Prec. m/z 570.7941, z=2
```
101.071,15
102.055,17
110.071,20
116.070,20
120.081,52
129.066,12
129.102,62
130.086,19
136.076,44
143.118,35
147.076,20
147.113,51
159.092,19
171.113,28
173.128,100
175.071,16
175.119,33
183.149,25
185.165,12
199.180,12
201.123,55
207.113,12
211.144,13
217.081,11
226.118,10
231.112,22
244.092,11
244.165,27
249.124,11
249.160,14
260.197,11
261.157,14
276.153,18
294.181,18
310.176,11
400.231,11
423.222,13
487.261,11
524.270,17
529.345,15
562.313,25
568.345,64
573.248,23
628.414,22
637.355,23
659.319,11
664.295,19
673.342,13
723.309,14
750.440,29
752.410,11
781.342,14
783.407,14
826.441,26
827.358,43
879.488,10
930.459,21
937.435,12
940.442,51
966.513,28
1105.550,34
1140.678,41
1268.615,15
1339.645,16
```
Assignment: SSSELLTFEK - 99%
Modifications: none | Molecular formula: C50H81N11O19 | Mass error: +2.3 ppm | Bond coverage: 8 of 9 | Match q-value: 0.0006 | Measured neutral mass: 1139.574 Da | Order taken from the database: none
Annotation:
mz,ion
102.055,imm E
120.081,imm F
129.102,y_1-H2O
130.086,y_1-NH3
147.076,a_2
147.113,y_1
175.071,b_2
244.092,b_3-H2O
276.153,y_2
310.176,y_5-H2O++
423.222,y_3
524.270,y_4
637.355,y_5
750.440,y_6
879.488,y_7
966.513,y_8

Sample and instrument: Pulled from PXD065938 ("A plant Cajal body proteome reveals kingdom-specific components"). Sample: Nicotiana benthamiana. Conditions of this sample: material: leaf nuclear fractions and isolated Cajal bodies; extract: fluorescence-activated sorted nuclei and particles, crosslink reversed; method: label-free, Orbitrap Exploris 480, top20 HCD; pooled peak list. The proteins underwent trypsin digestion. Note that fragments of known charge are reported as if singly charged.